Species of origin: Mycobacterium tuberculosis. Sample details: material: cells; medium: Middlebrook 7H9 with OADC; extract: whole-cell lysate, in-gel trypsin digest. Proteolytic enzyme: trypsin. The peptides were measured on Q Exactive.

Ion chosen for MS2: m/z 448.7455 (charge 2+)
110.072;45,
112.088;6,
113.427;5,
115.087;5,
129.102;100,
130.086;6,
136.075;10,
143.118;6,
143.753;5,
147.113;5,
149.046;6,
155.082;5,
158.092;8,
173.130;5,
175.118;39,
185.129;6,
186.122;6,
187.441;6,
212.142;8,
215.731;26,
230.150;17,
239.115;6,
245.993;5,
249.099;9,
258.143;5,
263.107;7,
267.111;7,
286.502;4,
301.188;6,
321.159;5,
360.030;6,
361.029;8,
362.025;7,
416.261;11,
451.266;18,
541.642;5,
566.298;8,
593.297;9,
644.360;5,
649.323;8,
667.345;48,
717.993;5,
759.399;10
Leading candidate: TKTDLYR - very high, 99%
Chemical formula: C39H65N11O13
Precursor mass error: +0.1 ppm
From protein: DNA gyrase subunit A (gyrA, P9WG47)
Taxon: Mycobacterium tuberculosis
Annotation: 112.088 is imm R-NH3; 136.075 is imm Y; 158.092 is y1-NH3; 175.118 is y1; 212.142 is b2-H2O; 230.150 is b2; 321.159 is y2-NH3; 451.266 is y3; 566.298 is y4; 649.323 is y5-H2O; 667.345 is y5